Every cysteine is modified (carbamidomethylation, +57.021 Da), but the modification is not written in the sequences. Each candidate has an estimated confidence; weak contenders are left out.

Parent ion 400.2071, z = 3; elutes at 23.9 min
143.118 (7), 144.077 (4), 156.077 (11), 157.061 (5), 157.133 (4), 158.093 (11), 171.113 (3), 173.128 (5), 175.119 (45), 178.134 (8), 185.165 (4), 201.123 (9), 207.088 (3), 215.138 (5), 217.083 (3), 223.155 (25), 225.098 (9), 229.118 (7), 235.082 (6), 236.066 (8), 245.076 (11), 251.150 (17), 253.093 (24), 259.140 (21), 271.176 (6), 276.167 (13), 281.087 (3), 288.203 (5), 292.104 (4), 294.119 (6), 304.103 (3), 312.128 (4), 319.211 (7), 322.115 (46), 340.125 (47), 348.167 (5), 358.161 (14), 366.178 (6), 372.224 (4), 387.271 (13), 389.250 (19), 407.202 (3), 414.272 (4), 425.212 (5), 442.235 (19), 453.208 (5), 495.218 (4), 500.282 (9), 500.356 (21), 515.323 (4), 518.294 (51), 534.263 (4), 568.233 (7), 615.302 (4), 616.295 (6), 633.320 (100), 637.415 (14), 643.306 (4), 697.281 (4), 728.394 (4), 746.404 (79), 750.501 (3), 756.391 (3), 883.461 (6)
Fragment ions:
m/z 158.093: y1-NH3
m/z 173.128: a2
m/z 175.119: y1
m/z 201.123: b2
m/z 215.138: internal IT
m/z 217.083: internal DE-CO
m/z 223.155: internal HI-CO
m/z 225.098: internal DH-CO
m/z 229.118: internal ID
m/z 245.076: internal DE
m/z 251.150: internal HI
m/z 253.093: internal DH
m/z 259.140: y2-NH3
m/z 276.167: y2
m/z 322.115: internal SDH-H2O
m/z 340.125: internal SDH
m/z 358.161: internal IDE
m/z 366.178: internal DHI
m/z 372.224: y3-NH3
m/z 389.250: y3
m/z 425.212: a4
m/z 442.235: y7++
m/z 453.208: b4
m/z 495.218: internal HIDE
m/z 500.282: y4-H2O
m/z 518.294: y4
m/z 534.263: y9-H2O++
m/z 616.295: y5-NH3
m/z 633.320: y5
m/z 728.394: y6-H2O
m/z 746.404: y6
m/z 883.461: y7
Putative peptide: LSDHIDEITR 0.99
Calculated mass: 1197.5990 Da
Precursor error: +0.4 ppm
Neutral mass: 1197.599 Da

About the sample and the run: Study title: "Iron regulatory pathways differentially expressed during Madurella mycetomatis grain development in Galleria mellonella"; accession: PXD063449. The biological material was derived from Madurella mycetomatis. The sample: strain: MM55; material: mycelia; treatment: iron limitation; time: 7 days; medium: iron-deplete yeast nitrogen base with glucose and glutamine, pH 6.5; extract: SDS lysate, FASP tryptic digest. Protease: trypsin. MS instrument: Q Exactive | fragmentation: HCD.